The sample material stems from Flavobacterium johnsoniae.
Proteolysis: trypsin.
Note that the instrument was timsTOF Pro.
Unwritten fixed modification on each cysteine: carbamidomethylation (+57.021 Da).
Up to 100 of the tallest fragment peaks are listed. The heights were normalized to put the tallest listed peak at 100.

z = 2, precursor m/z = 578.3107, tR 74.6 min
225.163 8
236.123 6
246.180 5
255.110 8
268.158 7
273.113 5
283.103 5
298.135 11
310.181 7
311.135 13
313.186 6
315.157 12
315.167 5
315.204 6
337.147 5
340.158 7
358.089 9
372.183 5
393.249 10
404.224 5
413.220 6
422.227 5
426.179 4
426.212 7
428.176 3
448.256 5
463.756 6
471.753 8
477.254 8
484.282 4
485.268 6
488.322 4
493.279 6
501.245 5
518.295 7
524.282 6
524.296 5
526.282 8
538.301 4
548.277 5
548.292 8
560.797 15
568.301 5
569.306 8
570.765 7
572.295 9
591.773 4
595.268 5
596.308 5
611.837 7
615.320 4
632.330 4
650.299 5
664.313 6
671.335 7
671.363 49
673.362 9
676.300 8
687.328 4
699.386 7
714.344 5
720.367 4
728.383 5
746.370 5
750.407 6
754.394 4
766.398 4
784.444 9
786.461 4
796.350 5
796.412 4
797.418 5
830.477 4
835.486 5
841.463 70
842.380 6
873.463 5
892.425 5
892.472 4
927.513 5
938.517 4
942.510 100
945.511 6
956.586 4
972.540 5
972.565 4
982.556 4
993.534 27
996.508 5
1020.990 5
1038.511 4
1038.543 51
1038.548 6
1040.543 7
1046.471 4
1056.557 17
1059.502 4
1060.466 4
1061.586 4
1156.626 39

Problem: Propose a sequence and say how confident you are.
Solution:
#1 VNTGIFMFVK | probable

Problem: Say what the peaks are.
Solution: 246.180 = y2, 298.135 = b3-NH3, 315.167 = b3, 372.183 = b4, 393.249 = y3, 471.753 = y8++, 485.268 = b5, 524.296 = y4, 569.306 = p-H2O++, 615.320 = b6-NH3, 632.330 = b6, 671.363 = y5, 784.444 = y6, 841.463 = y7, 892.425 = b8-H2O, 942.510 = y8, 1038.543 = y9-H2O, 1056.557 = y9

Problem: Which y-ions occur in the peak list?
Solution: y2, y3, y4, y5, y6, y7, y8 and y9.

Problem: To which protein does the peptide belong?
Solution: Uncharacterized protein (SAMN05444388_10270, A0A1M5IF02), residues 125 to 134.

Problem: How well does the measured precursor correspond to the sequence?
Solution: theoretical_mz=578.3152; error=-7.7 ppm.

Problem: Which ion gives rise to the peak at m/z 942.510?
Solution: The peak at m/z 942.510 comes from y8, that is, the last 8 residues (TGIFMFVK), charge 1+.